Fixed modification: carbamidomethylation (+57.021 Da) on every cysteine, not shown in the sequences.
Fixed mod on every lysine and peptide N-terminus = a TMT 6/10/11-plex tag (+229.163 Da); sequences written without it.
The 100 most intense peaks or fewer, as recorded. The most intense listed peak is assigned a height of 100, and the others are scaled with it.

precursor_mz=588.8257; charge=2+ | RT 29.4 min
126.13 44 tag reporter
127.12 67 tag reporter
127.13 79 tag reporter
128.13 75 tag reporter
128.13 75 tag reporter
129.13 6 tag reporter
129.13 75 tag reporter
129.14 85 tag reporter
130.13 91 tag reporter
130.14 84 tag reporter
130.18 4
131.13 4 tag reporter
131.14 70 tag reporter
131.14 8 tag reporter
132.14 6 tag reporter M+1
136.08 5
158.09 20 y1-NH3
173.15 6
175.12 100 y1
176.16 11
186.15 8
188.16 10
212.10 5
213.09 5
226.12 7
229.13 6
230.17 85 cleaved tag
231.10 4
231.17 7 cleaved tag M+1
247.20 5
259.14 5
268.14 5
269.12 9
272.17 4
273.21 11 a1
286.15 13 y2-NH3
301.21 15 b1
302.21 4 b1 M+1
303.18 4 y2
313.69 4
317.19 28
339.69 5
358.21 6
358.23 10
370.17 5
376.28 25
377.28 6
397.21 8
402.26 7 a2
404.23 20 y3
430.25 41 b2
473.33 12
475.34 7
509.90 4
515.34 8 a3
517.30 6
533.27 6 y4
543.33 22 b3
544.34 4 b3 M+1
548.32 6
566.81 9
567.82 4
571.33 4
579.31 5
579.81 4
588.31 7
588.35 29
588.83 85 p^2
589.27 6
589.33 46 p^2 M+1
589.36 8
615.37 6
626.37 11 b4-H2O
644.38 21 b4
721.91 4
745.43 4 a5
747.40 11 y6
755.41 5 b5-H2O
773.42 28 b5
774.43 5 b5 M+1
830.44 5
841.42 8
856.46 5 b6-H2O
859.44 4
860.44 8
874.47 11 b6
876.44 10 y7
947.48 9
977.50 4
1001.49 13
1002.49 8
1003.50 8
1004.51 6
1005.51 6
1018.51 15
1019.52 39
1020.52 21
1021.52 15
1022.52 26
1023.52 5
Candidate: AEITETQR
Posterior probability: 99%
Mass error: +1.6 ppm; Matched intensity: 73%; Backbone bonds with an ion: 7 of 7; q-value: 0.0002; Neutral mass: 1175.637 Da; Order not shown by the fragments: none

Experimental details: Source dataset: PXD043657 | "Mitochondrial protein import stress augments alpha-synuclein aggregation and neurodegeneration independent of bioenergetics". The sample was obtained from Mus musculus. Sample conditions: material: spinal cord, Triton X-100 insoluble fraction; extract: 0.5% Triton X-100 insoluble fraction. Digestion: trypsin. Measured on Orbitrap Fusion Lumos.